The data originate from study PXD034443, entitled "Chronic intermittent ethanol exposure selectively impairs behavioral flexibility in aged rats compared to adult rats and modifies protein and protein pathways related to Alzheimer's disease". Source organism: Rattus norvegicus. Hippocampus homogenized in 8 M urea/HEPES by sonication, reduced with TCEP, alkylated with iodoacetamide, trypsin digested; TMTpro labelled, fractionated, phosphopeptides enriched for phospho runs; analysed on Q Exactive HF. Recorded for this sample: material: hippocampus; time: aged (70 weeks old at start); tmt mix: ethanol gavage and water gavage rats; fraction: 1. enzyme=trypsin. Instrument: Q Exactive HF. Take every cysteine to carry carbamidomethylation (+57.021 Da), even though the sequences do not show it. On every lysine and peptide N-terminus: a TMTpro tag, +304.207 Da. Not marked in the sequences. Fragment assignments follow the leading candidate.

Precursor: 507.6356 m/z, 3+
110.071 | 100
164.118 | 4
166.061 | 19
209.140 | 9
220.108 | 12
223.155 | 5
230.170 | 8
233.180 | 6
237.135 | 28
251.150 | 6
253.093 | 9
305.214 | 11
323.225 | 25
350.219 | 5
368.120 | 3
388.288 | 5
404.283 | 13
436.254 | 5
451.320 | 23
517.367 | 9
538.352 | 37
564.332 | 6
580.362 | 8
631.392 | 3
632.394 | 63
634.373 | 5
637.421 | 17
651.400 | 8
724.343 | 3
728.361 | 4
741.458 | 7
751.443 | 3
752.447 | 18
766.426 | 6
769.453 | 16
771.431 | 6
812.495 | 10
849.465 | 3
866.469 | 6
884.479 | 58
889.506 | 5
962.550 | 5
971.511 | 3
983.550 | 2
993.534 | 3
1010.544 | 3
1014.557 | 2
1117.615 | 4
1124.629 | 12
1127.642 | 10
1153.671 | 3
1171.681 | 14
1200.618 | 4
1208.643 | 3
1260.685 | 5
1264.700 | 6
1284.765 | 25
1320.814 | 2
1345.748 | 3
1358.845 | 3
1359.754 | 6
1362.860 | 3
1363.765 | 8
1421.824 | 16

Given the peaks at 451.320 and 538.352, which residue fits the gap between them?
They sit 87.032 apart, and that matches serine (S) (residue mass 87.032).

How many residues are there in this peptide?
8 amino acid residues.

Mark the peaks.
| m/z | ion |
|---|---|
| 451.32 | y1 |
| 538.35 | y2 |
| 637.42 | y3 |
| 752.45 | y4 |
| 889.51 | y5 |
| 1117.62 | y7 |
| 404.28 | b1 |
| 517.37 | b2 |
| 632.39 | b3 |
| 769.45 | b4 |
| 884.48 | b5 |
| 983.55 | b6 |
| 436.25 | y5-H2O^2+ |
| 751.44 | b4-H2O |
| 866.47 | b5-H2O |
| 741.46 | a4 |
| 253.09 | internal DH |
| 368.12 | internal DHD |
| 110.07 | H immonium |
| 305.21 | cleaved tag |

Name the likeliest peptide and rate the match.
{"VLDHDVSK": 0.99}

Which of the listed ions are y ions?
y1, y2, y3, y4, y5 and y7.

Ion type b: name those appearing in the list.
b1, b2, b3, b4, b5 and b6.

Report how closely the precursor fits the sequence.
Calculated m/z: 507.6358; error: -0.4 ppm.

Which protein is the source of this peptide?
Merlin (Nf2, Q63648), residues 77 to 84.